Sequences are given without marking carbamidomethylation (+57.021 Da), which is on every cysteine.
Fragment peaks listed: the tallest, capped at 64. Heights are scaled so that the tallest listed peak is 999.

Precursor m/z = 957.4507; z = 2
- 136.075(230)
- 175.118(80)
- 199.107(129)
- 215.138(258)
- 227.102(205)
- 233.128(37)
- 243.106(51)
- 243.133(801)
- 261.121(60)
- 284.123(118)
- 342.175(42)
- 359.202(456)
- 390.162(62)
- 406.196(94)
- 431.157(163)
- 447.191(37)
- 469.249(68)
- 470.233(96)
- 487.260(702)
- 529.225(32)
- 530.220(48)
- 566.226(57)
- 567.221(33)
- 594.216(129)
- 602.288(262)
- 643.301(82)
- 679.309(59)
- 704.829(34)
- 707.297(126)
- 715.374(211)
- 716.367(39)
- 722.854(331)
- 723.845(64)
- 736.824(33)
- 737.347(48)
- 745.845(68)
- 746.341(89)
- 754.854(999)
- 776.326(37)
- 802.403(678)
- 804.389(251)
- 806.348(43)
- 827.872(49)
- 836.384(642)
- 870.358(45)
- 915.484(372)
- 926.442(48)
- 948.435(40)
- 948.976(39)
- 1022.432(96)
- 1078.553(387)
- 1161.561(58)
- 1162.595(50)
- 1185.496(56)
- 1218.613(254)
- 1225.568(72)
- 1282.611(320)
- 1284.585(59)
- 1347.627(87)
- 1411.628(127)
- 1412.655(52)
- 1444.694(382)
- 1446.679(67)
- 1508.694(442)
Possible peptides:
1. IEYPEGM(+15.99)YLSIDQPSR (confidence 99%)
Matched intensity: 87%; Order taken from the database: I1-E2, P14-S15
Ion assignments:
y1 175.12
y3 359.20
y4 487.26
y5 602.29
y6 715.37
y7 802.40
y8 915.48
y9 1078.55
y10 1225.57
y11 1282.61
y12 1411.63
y13 1508.69
y13(2+) 754.85
y14(2+) 836.38
b2 243.13
b3 406.20
y3-NH3 342.18
y4-H2O 469.25
y4-NH3 470.23
y11-CH4SO 1218.61
y13-CH4SO 1444.69
y13-CH4SO(2+) 722.85
y13-H2O(2+) 745.85
y13-NH3(2+) 746.34
y14-CH4SO(2+) 804.39
y14-NH3(2+) 827.87
a2 215.14
p-H2O(2+) 948.44
internal PE-CO 199.11
internal PE 227.10
internal YP-CO 233.13
internal YP 261.12
internal PEG 284.12
internal EYP 390.16
internal PEGM(+15.99) 431.16
internal PEGM(+15.99)Y 594.22
imm(Y) 136.08

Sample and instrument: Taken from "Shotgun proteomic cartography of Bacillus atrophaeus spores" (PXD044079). The sample analysed here came from Bacillus atrophaeus ATCC 9372. The proteins were cleaved with trypsin. The mass spectrometer was Q Exactive HF.